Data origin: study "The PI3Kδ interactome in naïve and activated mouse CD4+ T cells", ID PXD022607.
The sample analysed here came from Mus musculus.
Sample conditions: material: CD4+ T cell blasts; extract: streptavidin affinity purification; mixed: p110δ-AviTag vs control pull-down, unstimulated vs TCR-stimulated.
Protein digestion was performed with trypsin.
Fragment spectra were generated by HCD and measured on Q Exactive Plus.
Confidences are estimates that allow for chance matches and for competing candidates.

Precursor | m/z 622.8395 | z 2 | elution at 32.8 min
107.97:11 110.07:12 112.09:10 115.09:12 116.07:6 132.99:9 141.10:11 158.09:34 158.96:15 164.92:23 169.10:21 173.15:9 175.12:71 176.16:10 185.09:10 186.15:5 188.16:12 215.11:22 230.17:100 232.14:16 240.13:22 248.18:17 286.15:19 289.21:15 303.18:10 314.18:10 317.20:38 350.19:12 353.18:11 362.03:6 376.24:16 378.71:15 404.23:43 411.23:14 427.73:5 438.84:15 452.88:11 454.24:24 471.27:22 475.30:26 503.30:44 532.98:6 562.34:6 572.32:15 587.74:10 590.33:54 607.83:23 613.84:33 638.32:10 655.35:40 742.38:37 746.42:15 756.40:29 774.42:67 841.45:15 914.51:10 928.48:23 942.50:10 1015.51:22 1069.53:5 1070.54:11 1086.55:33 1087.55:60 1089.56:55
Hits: {"(+229.16)-SSVSPSPAAGR": "near certain"}
Modified residues: a TMT 6/10/11-plex tag on the N-terminus | Chemical formula: C49[13C]4H90N15[15N]O18 | Mass error: -6.3 ppm | Bond coverage: 8 of 10 | Precursor neutral mass: 1243.664 Da | Order not fixed by the main ion series: P5-S6, P7-A8
Assignments:
immonium R-NH3: 112.09
internal-PA-CO: 141.10
y1-NH3: 158.09
internal-PA: 169.10
y1: 175.12
internal-SP: 185.09
y2-NH3: 215.11
cleaved tag: 230.17
y2: 232.14
internal-PAA: 240.13
y3-NH3: 286.15
a1: 289.21
y3: 303.18
b1: 317.20
internal-PSPA: 353.18
a2: 376.24
b2: 404.23
y5-NH3: 454.24
y5: 471.27
a3: 475.30
b3: 503.30
a4: 562.34
b4-H2O: 572.32
b4: 590.33
precursor-H2O(2+): 613.84
y7-NH3: 638.32
y7: 655.35
y8: 742.38
a6: 746.42
b6-H2O: 756.40
b6: 774.42
y9: 841.45
a8: 914.51
y10: 928.48
b8: 942.50